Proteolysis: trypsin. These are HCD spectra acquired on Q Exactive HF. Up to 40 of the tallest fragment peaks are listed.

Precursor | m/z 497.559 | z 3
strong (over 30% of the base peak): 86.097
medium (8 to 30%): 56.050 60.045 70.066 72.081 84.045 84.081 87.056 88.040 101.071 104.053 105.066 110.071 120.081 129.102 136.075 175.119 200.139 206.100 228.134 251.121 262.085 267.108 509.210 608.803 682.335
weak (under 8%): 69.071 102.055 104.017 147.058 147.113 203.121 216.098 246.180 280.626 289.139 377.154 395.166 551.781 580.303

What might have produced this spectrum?
HEQNIDC[+71.0371]GGGYVK, probability 0.99

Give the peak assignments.
imm(V) 72.081, imm(E-H2O) 84.045, imm(K-NH3) 84.081, imm(L/I) 86.097, imm(N) 87.056, imm(D) 88.040, imm(Q) 101.071, imm(E) 102.055, imm(H) 110.071, y(1)-H2O 129.102, imm(Y) 136.075, y(1) 147.113, y(2) 246.180, b(2) 267.108, b(3)-H2O 377.154, b(3) 395.166, b(4) 509.210, y(6) 580.303

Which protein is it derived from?
Calreticulin (CALR, P27797), residues 99 to 111.

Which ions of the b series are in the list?
b2, b3 and b4.

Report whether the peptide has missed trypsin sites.
No missed sites.